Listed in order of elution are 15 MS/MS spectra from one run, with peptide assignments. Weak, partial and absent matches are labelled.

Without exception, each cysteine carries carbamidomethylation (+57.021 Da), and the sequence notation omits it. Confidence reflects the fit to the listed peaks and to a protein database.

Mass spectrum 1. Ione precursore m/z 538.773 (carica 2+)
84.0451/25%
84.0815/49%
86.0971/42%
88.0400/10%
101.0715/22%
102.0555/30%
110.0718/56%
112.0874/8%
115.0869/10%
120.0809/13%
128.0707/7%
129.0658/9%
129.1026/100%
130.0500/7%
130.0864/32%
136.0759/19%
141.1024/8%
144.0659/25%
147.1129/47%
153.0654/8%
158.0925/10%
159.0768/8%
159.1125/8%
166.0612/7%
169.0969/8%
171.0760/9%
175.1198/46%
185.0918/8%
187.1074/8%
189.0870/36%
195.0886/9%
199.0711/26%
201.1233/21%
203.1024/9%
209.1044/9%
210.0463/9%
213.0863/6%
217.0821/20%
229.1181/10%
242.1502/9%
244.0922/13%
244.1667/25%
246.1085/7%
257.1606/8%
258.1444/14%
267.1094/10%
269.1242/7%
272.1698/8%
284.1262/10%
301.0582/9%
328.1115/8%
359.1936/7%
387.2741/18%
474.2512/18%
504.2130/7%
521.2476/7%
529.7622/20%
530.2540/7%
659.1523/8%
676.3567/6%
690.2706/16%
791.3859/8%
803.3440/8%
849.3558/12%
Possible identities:
#1 ERDSSDIVR: 0.99
Molecular formula: C42H73N15O18 | Monoisotopic mass: 1075.5258 Da | Matched intensity: 27% | Neutral mass: 1075.531 Da | Stretches of unproven order: S4-D6
Peak annotations: {"y1": 175.1198, "y3": 387.2741, "y6": 676.3567, "y7": 791.3859, "y8 2+": 474.2512, "b6": 690.2706, "b7": 803.3440, "y1-NH3": 158.0925, "y2-NH3": 257.1606, "b2-NH3": 269.1242, "a1": 102.0555, "precursor-H2O 2+": 529.7622, "precursor-NH3 2+": 530.2540, "imm E-H2O": 84.0451, "imm L/I": 86.0971, "imm D": 88.0400, "imm R-NH3": 112.0874}

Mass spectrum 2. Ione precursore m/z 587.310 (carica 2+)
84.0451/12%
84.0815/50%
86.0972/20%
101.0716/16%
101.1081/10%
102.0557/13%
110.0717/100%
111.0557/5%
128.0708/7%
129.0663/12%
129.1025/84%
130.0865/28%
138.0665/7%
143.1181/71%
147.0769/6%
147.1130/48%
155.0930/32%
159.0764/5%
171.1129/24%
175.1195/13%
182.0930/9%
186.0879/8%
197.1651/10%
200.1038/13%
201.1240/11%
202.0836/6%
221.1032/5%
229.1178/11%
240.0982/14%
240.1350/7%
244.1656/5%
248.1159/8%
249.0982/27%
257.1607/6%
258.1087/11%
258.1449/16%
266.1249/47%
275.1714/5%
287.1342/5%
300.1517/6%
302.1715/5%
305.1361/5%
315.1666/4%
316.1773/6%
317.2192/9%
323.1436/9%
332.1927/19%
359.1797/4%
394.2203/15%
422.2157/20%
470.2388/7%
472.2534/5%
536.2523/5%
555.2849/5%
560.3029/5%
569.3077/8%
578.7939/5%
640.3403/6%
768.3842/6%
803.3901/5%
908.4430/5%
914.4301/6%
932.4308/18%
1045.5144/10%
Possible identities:
#1 KIEQDNEGLK: 0.99
Molecular formula: C49H84N14O19 | Monoisotopic mass: 1172.6037 Da | Matched intensity: 34% | Neutral mass: 1172.605 Da | Stretches of unproven order: Q4-D5, N6-E7
Peak annotations: {"y1": 147.1130, "y3": 317.2192, "y5": 560.3029, "y7": 803.3901, "y8": 932.4308, "y9": 1045.5144, "b8": 914.4301, "y1-H2O": 129.1025, "y1-NH3": 130.0865, "a1": 101.1081, "precursor-NH3 2+": 578.7939, "imm E-H2O": 84.0451, "imm K-NH3": 84.0815, "imm L/I": 86.0972, "imm Q": 101.0716, "imm E": 102.0557}

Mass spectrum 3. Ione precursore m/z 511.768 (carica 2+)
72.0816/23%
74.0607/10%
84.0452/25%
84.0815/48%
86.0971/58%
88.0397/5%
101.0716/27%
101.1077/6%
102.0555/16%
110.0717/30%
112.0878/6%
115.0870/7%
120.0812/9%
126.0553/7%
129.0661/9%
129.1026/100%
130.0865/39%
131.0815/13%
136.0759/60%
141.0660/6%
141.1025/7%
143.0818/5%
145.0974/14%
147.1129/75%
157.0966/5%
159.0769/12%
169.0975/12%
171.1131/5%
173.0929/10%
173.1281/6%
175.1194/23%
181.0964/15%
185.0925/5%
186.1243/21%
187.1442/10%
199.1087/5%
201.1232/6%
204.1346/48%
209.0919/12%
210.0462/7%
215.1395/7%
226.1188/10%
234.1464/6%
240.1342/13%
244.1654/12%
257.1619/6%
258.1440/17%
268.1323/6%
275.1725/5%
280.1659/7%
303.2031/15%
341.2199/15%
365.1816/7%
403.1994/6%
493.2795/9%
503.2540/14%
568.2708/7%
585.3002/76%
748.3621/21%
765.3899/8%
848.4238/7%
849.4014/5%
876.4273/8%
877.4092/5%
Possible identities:
#1 RLEADYQK: 0.90
Molecular formula: C44H71N13O15 | Monoisotopic mass: 1021.5193 Da | Matched intensity: 58% | Neutral mass: 1021.521 Da | Stretches of unproven order: R1-D5
Peak annotations: {"y1": 147.1129, "y2": 275.1725, "b5": 585.3002, "b6": 748.3621, "b7": 876.4273, "y1-H2O": 129.1026, "y1-NH3": 130.0865, "y2-H2O": 257.1619, "y2-NH3": 258.1440, "y4-H2O 2+": 268.1323, "y7-H2O": 848.4238, "y7-NH3": 849.4014, "b5-NH3": 568.2708, "precursor-NH3 2+": 503.2540, "imm E-H2O": 84.0452, "imm K-NH3": 84.0815, "imm L/I": 86.0971, "imm D": 88.0397, "imm Q": 101.0716, "imm K": 101.1077, "imm E": 102.0555, "imm R-NH3": 112.0878, "imm Y": 136.0759}

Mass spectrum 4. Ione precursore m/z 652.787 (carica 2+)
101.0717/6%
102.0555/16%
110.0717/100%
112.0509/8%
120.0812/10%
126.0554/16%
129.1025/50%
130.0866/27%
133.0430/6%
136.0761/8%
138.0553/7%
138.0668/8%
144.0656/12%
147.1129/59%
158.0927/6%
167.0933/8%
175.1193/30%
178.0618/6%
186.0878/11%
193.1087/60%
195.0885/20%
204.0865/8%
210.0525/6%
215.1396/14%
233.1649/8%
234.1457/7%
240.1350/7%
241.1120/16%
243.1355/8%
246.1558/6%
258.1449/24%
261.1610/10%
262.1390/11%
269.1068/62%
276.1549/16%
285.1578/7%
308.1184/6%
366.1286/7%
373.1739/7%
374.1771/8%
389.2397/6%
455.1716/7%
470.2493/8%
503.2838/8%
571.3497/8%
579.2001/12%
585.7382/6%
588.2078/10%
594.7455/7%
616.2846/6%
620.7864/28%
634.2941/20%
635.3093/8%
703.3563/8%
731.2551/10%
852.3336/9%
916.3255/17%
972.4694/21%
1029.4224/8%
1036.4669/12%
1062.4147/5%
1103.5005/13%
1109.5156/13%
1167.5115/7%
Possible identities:
#1 HMGEM[Oxidation]EANLEK: 0.99
Molecular formula: C52H85N15O20S2 | Monoisotopic mass: 1303.5537 Da | Matched intensity: 59% | Neutral mass: 1303.559 Da | Stretches of unproven order: G3-E4
Peak annotations: {"y1": 147.1129, "y2": 276.1549, "y3": 389.2397, "y4": 503.2838, "y6": 703.3563, "y9": 1036.4669, "y10": 1167.5115, "b2": 269.1068, "b4": 455.1716, "b6": 731.2551, "b6 2+": 366.1286, "b8": 916.3255, "b9": 1029.4224, "y1-H2O": 129.1025, "y1-NH3": 130.0866, "y2-H2O": 258.1449, "y9-CH4SO": 972.4694, "y10-CH4SO": 1103.5005, "b3-H2O": 308.1184, "b8-CH4SO": 852.3336, "a2": 241.1120, "precursor-CH4SO 2+": 620.7864, "internal AN-CO": 158.0927, "internal AN": 186.0878, "internal LE-CO": 215.1396, "internal LE": 243.1355, "imm E": 102.0555, "imm H": 110.0717}

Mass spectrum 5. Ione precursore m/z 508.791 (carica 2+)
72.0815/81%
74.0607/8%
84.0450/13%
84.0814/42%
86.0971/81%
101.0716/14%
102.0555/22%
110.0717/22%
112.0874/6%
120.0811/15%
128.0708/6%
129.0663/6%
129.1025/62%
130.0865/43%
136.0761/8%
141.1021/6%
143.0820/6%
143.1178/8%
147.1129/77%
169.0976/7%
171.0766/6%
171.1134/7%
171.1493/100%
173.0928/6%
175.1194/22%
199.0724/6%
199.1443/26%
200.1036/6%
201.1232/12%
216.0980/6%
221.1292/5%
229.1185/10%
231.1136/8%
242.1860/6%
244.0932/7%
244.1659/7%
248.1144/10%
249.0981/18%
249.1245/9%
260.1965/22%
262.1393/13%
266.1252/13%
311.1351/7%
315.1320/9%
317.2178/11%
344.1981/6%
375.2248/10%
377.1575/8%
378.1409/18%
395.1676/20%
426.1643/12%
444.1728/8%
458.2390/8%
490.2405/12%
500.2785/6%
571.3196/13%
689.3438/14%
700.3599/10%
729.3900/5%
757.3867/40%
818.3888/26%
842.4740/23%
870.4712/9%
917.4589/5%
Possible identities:
#1 RTEALEGLK: 0.99
Molecular formula: C43H77N13O15 | Monoisotopic mass: 1015.5662 Da | Matched intensity: 45% | Neutral mass: 1015.567 Da | Stretches of unproven order: R1-A4
Peak annotations: {"y1": 147.1129, "y2": 260.1965, "y3": 317.2178, "b4": 458.2390, "b5": 571.3196, "b6": 700.3599, "b7": 757.3867, "b8": 870.4712, "y1-H2O": 129.1025, "y1-NH3": 130.0865, "y2-H2O": 242.1860, "y8-H2O": 842.4740, "a7": 729.3900, "precursor-NH3 2+": 500.2785, "imm T": 74.0607, "imm E-H2O": 84.0450, "imm K-NH3": 84.0814, "imm L/I": 86.0971, "imm E": 102.0555, "imm R-NH3": 112.0874}
Probable second peptide in the scan: VVEAQDIDK [z=2] - b2 199.1443, y2 262.1393, y3 375.2248, y6 689.3438, y7 818.3888, y8 917.4589

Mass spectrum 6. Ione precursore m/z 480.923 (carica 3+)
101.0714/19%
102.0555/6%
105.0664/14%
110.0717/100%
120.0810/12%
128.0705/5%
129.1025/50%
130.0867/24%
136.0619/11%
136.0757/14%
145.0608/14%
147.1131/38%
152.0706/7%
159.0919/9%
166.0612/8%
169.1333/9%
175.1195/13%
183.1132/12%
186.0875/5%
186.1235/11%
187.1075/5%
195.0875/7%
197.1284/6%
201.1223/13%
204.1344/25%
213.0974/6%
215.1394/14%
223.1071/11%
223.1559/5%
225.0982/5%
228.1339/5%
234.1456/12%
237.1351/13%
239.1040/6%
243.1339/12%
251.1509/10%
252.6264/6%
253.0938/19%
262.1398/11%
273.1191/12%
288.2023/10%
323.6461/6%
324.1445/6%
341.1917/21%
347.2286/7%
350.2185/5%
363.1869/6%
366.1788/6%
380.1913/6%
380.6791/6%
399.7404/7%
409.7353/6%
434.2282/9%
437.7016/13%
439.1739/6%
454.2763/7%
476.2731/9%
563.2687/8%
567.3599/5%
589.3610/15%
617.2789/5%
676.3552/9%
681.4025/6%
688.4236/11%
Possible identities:
#1 LDHWAHNLLHGK: 0.99
Molecular formula: C66H97N21O16 | Monoisotopic mass: 1439.7422 Da | Matched intensity: 45% | Neutral mass: 1439.747 Da | Stretches of unproven order: L1-H3, W4-A5
Peak annotations: {"y1": 147.1131, "y2": 204.1344, "y3": 341.1917, "y4": 454.2763, "y5": 567.3599, "y6": 681.4025, "y7 2+": 409.7353, "b3": 366.1788, "b6 2+": 380.6791, "b7 2+": 437.7016, "y1-H2O": 129.1025, "y1-NH3": 130.0867, "y2-H2O": 186.1235, "y2-NH3": 187.1075, "a2": 201.1223, "internal DHW": 439.1739, "imm H": 110.0717, "imm W": 159.0919}
Probable second peptide in the scan: SGQVLEISK [z=2] - b2 145.0608, y2 234.1456, b3 273.1191, y3 347.2286, y4 476.2731, y6 688.4236

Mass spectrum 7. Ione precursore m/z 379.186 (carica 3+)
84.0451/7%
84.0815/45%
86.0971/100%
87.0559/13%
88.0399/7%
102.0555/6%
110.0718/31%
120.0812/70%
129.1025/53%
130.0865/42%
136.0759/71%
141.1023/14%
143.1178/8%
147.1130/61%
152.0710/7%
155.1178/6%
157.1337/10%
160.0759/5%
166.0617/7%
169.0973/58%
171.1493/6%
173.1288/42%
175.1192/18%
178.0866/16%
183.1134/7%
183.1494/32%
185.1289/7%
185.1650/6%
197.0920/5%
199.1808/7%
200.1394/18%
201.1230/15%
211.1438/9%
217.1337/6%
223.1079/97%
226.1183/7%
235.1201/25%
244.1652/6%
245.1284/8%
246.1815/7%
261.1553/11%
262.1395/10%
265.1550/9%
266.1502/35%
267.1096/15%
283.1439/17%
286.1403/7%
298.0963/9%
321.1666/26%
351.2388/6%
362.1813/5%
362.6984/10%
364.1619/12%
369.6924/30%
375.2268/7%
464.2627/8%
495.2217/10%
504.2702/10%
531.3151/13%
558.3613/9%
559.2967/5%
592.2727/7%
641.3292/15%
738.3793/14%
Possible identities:
#1 SYFPHEIDK: 0.99
Molecular formula: C53H74N12O16 | Monoisotopic mass: 1134.5346 Da | Matched intensity: 62% | Neutral mass: 1134.536 Da | Stretches of unproven order: S1-F3
Peak annotations: {"y1": 147.1130, "y2": 262.1395, "y3": 375.2268, "y4": 504.2702, "y5": 641.3292, "y5 2+": 321.1666, "y6": 738.3793, "y6 2+": 369.6924, "b4": 495.2217, "y1-H2O": 129.1025, "y1-NH3": 130.0865, "a2": 223.1079, "internal FP-CO": 217.1337, "internal PH": 235.1201, "internal FP": 245.1284, "internal HE": 267.1096, "internal PHE": 364.1619, "internal PHEID": 592.2727, "imm E-H2O": 84.0451, "imm K-NH3": 84.0815, "imm L/I": 86.0971, "imm D": 88.0399, "imm E": 102.0555, "imm H": 110.0718, "imm F": 120.0812, "imm Y": 136.0759}

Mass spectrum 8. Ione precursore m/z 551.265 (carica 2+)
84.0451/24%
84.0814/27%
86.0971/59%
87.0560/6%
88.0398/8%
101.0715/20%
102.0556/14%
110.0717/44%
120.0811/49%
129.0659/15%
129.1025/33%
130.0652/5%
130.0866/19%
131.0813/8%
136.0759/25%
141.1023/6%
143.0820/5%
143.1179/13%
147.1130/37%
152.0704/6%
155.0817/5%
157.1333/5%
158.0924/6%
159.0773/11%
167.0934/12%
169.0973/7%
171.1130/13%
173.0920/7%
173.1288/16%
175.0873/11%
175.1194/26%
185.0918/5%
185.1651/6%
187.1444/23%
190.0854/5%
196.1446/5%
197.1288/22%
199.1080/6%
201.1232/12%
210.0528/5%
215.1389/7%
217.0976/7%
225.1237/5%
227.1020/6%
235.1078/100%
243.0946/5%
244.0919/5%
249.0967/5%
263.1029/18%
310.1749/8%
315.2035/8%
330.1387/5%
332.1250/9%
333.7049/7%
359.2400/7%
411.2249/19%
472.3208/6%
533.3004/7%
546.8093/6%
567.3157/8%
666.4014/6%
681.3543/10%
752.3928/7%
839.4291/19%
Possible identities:
#1 DFSANGVTYK: 0.99
Molecular formula: C49H72N12O17 | Monoisotopic mass: 1100.5138 Da | Matched intensity: 44% | Neutral mass: 1100.515 Da | Stretches of unproven order: D1-F2, G6-V7
Peak annotations: {"y1": 147.1130, "y2": 310.1749, "y3": 411.2249, "y5": 567.3157, "y6": 681.3543, "y7": 752.3928, "y8": 839.4291, "b2": 263.1029, "y1-H2O": 129.1025, "y1-NH3": 130.0866, "b3-H2O": 332.1250, "a1": 88.0398, "a2": 235.1078, "internal SANG": 330.1387, "imm K-NH3": 84.0814, "imm N": 87.0560, "imm F": 120.0811, "imm Y": 136.0759}

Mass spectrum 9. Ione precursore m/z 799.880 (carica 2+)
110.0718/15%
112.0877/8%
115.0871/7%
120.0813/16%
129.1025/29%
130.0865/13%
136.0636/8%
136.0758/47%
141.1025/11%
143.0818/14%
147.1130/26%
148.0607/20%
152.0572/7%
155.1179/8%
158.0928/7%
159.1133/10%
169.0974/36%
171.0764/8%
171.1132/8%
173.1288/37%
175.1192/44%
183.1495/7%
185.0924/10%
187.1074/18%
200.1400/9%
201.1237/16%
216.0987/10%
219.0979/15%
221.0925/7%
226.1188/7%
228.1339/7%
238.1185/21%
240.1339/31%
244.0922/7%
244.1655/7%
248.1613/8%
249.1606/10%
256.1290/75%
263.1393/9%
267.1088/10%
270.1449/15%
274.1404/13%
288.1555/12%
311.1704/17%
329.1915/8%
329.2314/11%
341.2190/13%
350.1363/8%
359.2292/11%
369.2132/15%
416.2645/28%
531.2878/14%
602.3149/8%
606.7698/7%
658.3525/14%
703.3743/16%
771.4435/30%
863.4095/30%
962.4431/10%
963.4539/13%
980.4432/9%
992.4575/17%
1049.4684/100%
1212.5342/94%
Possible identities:
#1 VSSIYGECTADQIR: 0.99
Molecular formula: C66H107N19O25S | Monoisotopic mass: 1597.7406 Da | Matched intensity: 59% | Neutral mass: 1597.745 Da | Stretches of unproven order: V1-S2, T9-A10, Q12-I13
Peak annotations: {"y1": 175.1192, "y3": 416.2645, "y4": 531.2878, "y6": 703.3743, "y7": 863.4095, "y8": 992.4575, "y9": 1049.4684, "y10": 1212.5342, "y10 2+": 606.7698, "b2": 187.1074, "b3": 274.1404, "y1-NH3": 158.0928, "b2-H2O": 169.0974, "b3-H2O": 256.1290, "b4-H2O": 369.2132, "a2": 159.1133, "internal SI-CO": 173.1288, "internal SI": 201.1237, "internal DQ-CO": 216.0987, "internal YG": 221.0925, "internal DQ": 244.0922, "internal SSI-H2O": 270.1449, "internal SSI": 288.1555, "internal YGE": 350.1363, "imm R-NH3": 112.0877, "imm Y": 136.0758}

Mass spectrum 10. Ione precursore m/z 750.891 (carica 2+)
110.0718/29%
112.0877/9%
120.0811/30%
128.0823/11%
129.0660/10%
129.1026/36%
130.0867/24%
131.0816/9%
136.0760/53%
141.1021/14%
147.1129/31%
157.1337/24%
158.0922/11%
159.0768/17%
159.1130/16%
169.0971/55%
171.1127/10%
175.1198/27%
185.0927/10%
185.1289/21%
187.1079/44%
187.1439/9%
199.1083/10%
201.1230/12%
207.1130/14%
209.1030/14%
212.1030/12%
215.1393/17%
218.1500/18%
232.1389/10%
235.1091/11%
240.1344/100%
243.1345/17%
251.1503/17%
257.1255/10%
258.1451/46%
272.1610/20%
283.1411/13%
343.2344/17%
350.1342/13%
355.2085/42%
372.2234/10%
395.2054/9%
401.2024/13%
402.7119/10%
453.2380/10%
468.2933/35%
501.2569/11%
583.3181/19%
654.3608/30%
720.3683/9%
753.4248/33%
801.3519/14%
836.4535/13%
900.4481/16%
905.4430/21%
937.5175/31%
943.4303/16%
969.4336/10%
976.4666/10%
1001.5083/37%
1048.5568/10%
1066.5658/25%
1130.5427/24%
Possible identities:
#1 VSALETM[Oxidation]VADLHAK: 0.99
Molecular formula: C64H109N17O22S | Monoisotopic mass: 1499.7654 Da | Matched intensity: 62% | Neutral mass: 1499.767 Da | Stretches of unproven order: V1-S2, T6-M7
Peak annotations: {"y1": 147.1129, "y2": 218.1500, "y3": 355.2085, "y4": 468.2933, "y5": 583.3181, "y6": 654.3608, "y7": 753.4248, "y9": 1001.5083, "y9 2+": 501.2569, "y10": 1130.5427, "b2": 187.1079, "b3": 258.1451, "y1-H2O": 129.1026, "y1-NH3": 130.0867, "y2-NH3": 201.1230, "b2-H2O": 169.0971, "b3-H2O": 240.1344, "a2": 159.1130, "internal SA-CO": 131.0816, "internal AL-CO": 157.1337, "internal SA": 159.0768, "internal VA": 171.1127, "internal AL": 185.1289, "internal HA": 209.1030, "internal LE-CO": 215.1393, "internal LE": 243.1345, "internal LH": 251.1503, "internal SAL": 272.1610, "internal SALE": 401.2024, "imm H": 110.0718}

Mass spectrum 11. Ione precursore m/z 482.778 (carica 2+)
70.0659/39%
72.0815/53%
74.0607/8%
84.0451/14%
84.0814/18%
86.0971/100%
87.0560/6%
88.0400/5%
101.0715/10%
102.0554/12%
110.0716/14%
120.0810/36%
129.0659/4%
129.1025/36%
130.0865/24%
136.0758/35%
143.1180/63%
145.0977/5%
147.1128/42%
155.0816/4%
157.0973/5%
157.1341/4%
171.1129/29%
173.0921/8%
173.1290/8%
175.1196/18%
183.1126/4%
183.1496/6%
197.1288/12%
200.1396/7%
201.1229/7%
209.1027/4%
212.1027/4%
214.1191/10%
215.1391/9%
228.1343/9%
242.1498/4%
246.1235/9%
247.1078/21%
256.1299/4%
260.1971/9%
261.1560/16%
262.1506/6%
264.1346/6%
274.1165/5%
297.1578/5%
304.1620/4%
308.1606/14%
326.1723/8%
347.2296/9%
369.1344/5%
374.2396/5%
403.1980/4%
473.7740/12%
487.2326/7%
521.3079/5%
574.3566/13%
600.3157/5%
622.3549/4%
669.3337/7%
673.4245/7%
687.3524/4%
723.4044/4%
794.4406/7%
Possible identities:
#1 GLATTFINK: 0.75
#2 GIATTFINK: 0.20
Mass alone cannot separate the I and L versions.
Neutral mass: 963.541 Da
Peak annotations (top candidate): {"y1": 147.1128, "y2": 261.1560, "y3": 374.2396, "y4": 521.3079, "y5": 622.3549, "y6": 723.4044, "y7": 794.4406, "b2": 171.1129, "b3": 242.1498, "y1-H2O": 129.1025, "y1-NH3": 130.0865, "a2": 143.1180, "precursor-H2O 2+": 473.7740, "imm T": 74.0607, "imm K-NH3": 84.0814, "imm L/I": 86.0971, "imm N": 87.0560, "imm F": 120.0810}

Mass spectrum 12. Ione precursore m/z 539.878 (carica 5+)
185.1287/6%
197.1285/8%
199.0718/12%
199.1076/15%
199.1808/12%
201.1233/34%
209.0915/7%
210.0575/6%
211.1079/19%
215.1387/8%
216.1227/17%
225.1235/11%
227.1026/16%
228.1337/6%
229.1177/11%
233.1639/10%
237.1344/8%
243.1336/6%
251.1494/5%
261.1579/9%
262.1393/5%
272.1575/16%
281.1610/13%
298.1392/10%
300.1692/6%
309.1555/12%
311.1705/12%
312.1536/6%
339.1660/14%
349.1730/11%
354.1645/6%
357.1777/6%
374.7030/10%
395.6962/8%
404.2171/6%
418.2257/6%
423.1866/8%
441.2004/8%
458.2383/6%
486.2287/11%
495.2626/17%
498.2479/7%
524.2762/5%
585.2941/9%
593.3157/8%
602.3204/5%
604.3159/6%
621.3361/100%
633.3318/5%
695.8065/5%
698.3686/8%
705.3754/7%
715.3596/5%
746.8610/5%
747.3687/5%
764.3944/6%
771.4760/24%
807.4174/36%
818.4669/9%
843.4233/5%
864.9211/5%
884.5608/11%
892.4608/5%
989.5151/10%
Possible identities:
#1 EVQPETGIIHVVEQM[Oxidation]PGHIVHSDK: 0.90
Molecular formula: C117H187N33O38S | Monoisotopic mass: 2694.3436 Da | Matched intensity: 29% | Neutral mass: 2694.354 Da | Stretches of unproven order: E1-V2, P4-I9, H10-V11, V12-M15, H18-I19, D23-K24
Peak annotations: {"y2": 262.1393, "y3": 349.1730, "y4": 486.2287, "y5": 585.2941, "y7 2+": 418.2257, "y8": 892.4608, "y9": 989.5151, "y9 2+": 495.2626, "y13 2+": 746.8610, "y13 3+": 498.2479, "y15 2+": 864.9211, "b2": 229.1177, "b3": 357.1777, "b11 2+": 602.3204, "b2-H2O": 211.1079, "b3-H2O": 339.1660, "b11-H2O 2+": 593.3157, "a2": 201.1233, "internal TGI": 272.1575, "y13 2+ M+1": 747.3687}

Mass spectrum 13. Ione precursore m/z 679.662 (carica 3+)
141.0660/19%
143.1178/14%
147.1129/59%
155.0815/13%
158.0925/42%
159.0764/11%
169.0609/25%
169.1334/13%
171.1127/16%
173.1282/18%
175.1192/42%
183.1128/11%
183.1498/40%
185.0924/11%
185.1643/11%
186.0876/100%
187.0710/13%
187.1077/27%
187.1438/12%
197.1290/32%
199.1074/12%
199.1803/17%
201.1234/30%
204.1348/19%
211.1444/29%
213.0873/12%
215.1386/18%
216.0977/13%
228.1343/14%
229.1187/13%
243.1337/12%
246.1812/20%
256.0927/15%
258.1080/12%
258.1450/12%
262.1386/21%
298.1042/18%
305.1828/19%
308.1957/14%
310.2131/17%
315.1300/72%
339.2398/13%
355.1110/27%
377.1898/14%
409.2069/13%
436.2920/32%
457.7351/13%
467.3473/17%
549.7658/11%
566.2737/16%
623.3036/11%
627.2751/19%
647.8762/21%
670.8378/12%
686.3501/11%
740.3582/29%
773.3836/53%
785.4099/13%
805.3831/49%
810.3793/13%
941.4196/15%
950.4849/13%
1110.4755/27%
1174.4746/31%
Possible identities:
#1 NAELPPLKPDDM[Oxidation]QYFDK: 0.90
Molecular formula: C91H137N21O30S | Monoisotopic mass: 2035.9561 Da | Matched intensity: 40% | Neutral mass: 2035.964 Da | Stretches of unproven order: N1-A2, P5-K8, P9-Y14
Peak annotations: {"y1": 147.1129, "y2": 262.1386, "y3": 409.2069, "y9": 1174.4746, "y13 2+": 805.3831, "b2": 186.0876, "b3": 315.1300, "y9-CH4SO": 1110.4755, "y13-CH4SO 2+": 773.3836, "b2-NH3": 169.0609, "b3-NH3": 298.1042, "a2": 158.0925, "internal LPP": 308.1957, "internal PLK": 339.2398, "internal PPLK": 436.2920}

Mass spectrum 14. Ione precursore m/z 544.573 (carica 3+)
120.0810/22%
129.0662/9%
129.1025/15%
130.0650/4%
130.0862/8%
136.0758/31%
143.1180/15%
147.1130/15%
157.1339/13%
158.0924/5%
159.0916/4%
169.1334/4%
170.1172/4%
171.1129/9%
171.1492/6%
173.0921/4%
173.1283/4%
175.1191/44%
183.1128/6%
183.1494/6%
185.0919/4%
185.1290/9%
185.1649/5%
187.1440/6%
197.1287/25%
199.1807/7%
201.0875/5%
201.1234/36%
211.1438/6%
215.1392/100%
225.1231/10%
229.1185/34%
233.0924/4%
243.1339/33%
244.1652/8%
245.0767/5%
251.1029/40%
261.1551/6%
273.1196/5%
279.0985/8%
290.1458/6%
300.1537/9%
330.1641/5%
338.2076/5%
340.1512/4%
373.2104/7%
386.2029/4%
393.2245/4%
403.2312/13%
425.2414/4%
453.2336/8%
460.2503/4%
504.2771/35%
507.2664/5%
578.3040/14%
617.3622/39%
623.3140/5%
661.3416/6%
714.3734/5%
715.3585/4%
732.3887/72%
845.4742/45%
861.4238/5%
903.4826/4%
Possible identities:
#1 DYEDLAEAM[Oxidation]ANAFR: 0.90
Molecular formula: C69H102N18O26S | Monoisotopic mass: 1630.6933 Da | Matched intensity: 20% | Neutral mass: 1630.697 Da | Stretches of unproven order: D1-Y2, E3-M9, A12-F13
Peak annotations: {"y1": 175.1191, "y3": 393.2245, "y4": 507.2664, "y5": 578.3040, "b2": 279.0985, "y1-NH3": 158.0924, "y6-CH4SO": 661.3416, "y8-CH4SO": 861.4238, "a2": 251.1029, "imm F": 120.0810, "imm Y": 136.0758}

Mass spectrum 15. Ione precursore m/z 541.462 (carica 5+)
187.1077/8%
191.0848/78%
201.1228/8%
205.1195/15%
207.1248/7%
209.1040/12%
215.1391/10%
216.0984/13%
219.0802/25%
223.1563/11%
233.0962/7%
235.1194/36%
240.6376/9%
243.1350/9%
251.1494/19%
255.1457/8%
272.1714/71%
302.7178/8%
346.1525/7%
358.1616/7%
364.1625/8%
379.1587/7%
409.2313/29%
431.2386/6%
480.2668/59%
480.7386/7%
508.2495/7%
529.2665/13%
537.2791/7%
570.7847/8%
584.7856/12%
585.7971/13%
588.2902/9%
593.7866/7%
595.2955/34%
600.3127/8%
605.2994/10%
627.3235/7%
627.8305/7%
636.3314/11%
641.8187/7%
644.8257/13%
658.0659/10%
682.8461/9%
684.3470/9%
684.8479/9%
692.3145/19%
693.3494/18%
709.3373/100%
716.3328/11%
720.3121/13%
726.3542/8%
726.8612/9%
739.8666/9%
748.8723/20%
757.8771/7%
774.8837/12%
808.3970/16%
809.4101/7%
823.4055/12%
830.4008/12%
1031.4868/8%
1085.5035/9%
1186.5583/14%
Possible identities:
#1 SMEPHIEQIMAHITNYVNDAHPR: 0.90
Molecular formula: C116H179N35O36S2 | Monoisotopic mass: 2702.2693 Da | Matched intensity: 66% | Neutral mass: 2702.274 Da | Stretches of unproven order: S1-M2, E3-I13, N15-Y16, P22-R23
Peak annotations: {"y2": 272.1714, "y3": 409.2313, "y3 2+": 205.1195, "y4": 480.2668, "y4 2+": 240.6376, "y5": 595.2955, "y6": 709.3373, "y7": 808.3970, "y9": 1085.5035, "y10": 1186.5583, "y10 2+": 593.7866, "b2": 219.0802, "y2-NH3": 255.1457, "y6-NH3": 692.3145, "y10-H2O 2+": 584.7856, "y11-NH3 2+": 641.8187, "a2": 191.0848, "internal PH-CO": 207.1248, "internal AH": 209.1040, "internal IT": 215.1391, "internal TN": 216.0984, "internal HI-CO": 223.1563, "internal PH": 235.1194, "internal IE": 243.1350, "internal HI": 251.1494, "internal EPH-H2O": 346.1525, "internal EPH": 364.1625, "internal TNY": 379.1587, "internal HIEQ": 508.2495}

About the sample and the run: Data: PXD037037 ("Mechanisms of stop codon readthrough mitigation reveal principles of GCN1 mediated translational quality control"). The study covers Caenorhabditis elegans and Homo sapiens. Digestion enzyme: trypsin. Fragmentation was carried out by HCD, with Q Exactive HF as the instrument.